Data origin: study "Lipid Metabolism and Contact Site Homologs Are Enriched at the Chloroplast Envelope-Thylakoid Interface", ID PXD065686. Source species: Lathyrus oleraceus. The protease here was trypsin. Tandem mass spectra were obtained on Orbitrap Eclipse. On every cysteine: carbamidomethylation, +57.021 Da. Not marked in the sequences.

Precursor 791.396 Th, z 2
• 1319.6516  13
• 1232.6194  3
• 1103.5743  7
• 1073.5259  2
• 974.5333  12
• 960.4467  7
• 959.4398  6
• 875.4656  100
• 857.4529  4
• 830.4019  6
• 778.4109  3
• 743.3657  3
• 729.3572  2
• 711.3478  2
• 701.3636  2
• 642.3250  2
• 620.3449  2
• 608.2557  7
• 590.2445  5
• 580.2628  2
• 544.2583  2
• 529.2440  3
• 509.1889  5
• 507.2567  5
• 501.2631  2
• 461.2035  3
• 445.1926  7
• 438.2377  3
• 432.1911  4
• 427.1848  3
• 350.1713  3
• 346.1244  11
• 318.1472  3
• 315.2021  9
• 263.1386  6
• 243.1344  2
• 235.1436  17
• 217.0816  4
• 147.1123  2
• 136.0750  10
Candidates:
  VYSEEVPGTLCSLK 99%
PTMs: only the fixed ones | Elemental formula: C69H112N16O24S | Monoisotopic mass: 1580.7756 Da | Matched intensity: 82% | Bond coverage: 9 of 13 | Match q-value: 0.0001 | Taxon: Pisum sativum | Neutral mass: 1580.777 Da | Residues whose order the peaks leave open: V1-Y2, G8-T9, C11-L13
Assignments:
• 1319.6516  13 [y12+]
• 1232.6194  3 [y11+]
• 1103.5743  7 [y10+]
• 1073.5259  2 [unassigned]
• 974.5333  12 [y9+]
• 960.4467  7 [unassigned]
• 959.4398  6 [unassigned]
• 875.4656  100 [y8+]
• 857.4529  4 [y8-H2O+]
• 830.4019  6 [unassigned]
• 778.4109  3 [y7+]
• 743.3657  3 [unassigned]
• 729.3572  2 [unassigned]
• 711.3478  2 [unassigned]
• 701.3636  2 [unassigned]
• 642.3250  2 [unassigned]
• 620.3449  2 [y5+]
• 608.2557  7 [b5+]
• 590.2445  5 [b5-H2O+]
• 580.2628  2 [a5+]
• 544.2583  2 [unassigned]
• 529.2440  3 [internal PGTLC]
• 509.1889  5 [internal YSEE]
• 507.2567  5 [y4+]
• 501.2631  2 [unassigned]
• 461.2035  3 [b4-H2O+]
• 445.1926  7 [internal SEEV]
• 438.2377  3 [y8++]
• 432.1911  4 [internal GTLC]
• 427.1848  3 [unassigned]
• 350.1713  3 [b3+]
• 346.1244  11 [internal SEE]
• 318.1472  3 [unassigned]
• 315.2021  9 [unassigned]
• 263.1386  6 [b2+]
• 243.1344  2 [unassigned]
• 235.1436  17 [a2+]
• 217.0816  4 [internal SE]
• 147.1123  2 [y1+]
• 136.0750  10 [Imm-Y]